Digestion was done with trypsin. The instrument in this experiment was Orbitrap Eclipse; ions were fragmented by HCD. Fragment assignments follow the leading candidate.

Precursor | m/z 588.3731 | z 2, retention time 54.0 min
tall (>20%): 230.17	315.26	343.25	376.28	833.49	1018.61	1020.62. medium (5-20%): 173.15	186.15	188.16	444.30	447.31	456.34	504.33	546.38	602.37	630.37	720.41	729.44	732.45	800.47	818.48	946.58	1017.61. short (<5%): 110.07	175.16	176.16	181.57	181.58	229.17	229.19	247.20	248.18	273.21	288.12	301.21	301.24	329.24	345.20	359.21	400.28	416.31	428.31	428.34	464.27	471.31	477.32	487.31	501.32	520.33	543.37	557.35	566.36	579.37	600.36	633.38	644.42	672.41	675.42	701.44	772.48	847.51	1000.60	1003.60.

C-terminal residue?
K, lysine.

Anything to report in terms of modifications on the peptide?
Yes, the peptide is modified: a TMT 6/10/11-plex tag on the N-terminus and a TMT 6/10/11-plex tag on K7.

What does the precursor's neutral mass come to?
Taking the proton mass 1.00728 off the m/z and then multiplying by 2 gives 1174.732 Da.

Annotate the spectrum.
{"y(1)": 376.28, "y(2)": 447.31, "y(3)": 546.38, "y(4)": 675.42, "y(5)": 732.45, "y(6)": 833.49, "b(1)": 343.25, "b(2)": 444.30, "b(3)": 501.32, "b(4)": 630.37, "b(5)": 729.44, "b(6)": 800.47, "a(1)": 315.26, "a(2)": 416.31, "a(4)": 602.37, "a(5)": 701.44, "a(6)": 772.48, "precursor-18^2": 579.37, "int. TGE": 288.12, "whole tag": 230.17}

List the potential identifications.
(tmt)-LTGEVAK(tmt) (0.99)

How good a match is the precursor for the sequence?
m/z calculated: 588.3736. Resulting error: -0.9 ppm.

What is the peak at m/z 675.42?
That peak, m/z 675.42, is y(4): the last 4 residues (EVAK), charge 1+.

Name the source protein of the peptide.
Protein diaphanous homolog 1 (Diaph1, O08808), residues 535 to 541.

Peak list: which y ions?
y1, y2, y3, y4, y5 and y6.